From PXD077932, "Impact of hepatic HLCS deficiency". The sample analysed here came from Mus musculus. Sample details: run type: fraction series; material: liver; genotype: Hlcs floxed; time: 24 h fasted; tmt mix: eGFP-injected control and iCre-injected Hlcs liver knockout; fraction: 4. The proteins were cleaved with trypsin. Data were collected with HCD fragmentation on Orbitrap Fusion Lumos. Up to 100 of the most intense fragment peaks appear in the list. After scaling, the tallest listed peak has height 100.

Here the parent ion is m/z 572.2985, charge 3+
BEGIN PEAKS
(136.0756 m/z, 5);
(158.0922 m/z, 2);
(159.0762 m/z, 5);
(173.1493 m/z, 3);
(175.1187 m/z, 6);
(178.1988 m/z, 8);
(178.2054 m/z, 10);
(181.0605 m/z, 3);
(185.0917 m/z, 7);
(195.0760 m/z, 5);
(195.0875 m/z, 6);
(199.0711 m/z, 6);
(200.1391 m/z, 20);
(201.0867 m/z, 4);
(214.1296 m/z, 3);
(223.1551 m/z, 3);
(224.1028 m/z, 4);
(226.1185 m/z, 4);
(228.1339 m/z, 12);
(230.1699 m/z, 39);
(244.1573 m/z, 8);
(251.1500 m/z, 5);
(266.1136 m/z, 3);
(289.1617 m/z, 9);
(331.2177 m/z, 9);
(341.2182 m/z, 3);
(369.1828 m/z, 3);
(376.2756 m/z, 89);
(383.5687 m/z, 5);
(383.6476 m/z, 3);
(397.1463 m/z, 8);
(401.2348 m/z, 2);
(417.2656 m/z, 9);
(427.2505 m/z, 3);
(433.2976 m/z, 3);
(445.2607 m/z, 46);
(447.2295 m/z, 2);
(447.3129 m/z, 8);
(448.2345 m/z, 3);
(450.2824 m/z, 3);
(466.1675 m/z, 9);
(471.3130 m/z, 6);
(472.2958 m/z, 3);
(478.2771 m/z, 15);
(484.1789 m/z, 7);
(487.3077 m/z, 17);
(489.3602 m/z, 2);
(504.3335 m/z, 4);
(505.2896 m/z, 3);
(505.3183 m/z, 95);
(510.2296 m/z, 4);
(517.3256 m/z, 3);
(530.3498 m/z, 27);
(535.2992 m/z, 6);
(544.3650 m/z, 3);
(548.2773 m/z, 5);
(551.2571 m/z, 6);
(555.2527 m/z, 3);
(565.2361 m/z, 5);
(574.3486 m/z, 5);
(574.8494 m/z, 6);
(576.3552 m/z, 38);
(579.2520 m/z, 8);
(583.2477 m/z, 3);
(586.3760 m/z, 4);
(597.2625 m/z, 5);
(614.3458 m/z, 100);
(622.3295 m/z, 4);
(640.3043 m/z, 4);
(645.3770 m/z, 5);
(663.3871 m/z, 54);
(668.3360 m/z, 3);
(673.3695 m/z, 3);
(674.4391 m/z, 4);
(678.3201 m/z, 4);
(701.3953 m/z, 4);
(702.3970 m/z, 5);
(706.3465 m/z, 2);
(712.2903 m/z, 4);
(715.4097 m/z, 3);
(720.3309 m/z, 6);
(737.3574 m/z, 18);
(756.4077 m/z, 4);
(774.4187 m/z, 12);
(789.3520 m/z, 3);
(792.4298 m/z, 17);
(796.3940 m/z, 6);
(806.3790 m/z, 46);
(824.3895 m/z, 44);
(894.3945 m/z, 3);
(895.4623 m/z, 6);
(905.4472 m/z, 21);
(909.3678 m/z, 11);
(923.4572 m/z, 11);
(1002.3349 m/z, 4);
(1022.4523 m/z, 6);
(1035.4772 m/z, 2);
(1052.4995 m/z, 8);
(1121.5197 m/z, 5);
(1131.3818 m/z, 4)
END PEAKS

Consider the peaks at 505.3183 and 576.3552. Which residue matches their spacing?
Observed 71.0369, residue mass 71.0371, matched to alanine (A).

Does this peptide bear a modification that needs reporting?
Yes, it bears a TMT 6/10/11-plex tag on K14.

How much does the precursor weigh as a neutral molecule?
Take the m/z, subtract 1.00728, multiply what remains by 3, and you get 1713.874 Da.

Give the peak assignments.
159.0762 → int SA
195.0875 → int HG
200.1391 → a2
201.0867 → int AE
223.1551 → int IH-CO
228.1339 → b2
230.1699 → tag ion
244.1573 → y2-H2O++
251.1500 → int IH
341.2182 → b3
369.1828 → b7++
376.2756 → y1
397.1463 → int HGSD
450.2824 → a4
478.2771 → b4
487.3077 → y2-H2O
505.3183 → y2
535.2992 → b5
576.3552 → y3
622.3295 → b6
645.3770 → y4-H2O
663.3871 → y4
720.3309 → b7-NH3
737.3574 → b7
774.4187 → y5-H2O
792.4298 → y5
796.3940 → a8
806.3790 → b8-H2O
824.3895 → b8
895.4623 → a9
905.4472 → b9-H2O
923.4572 → b9
1035.4772 → b10-NH3
1052.4995 → b10
1121.5197 → b11-H2O

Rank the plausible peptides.
NIIHGSDSVESAEK(tmt)
Posterior probability: 99%

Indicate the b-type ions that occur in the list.
b2, b3, b4, b5, b6, b7, b8, b9 and b10.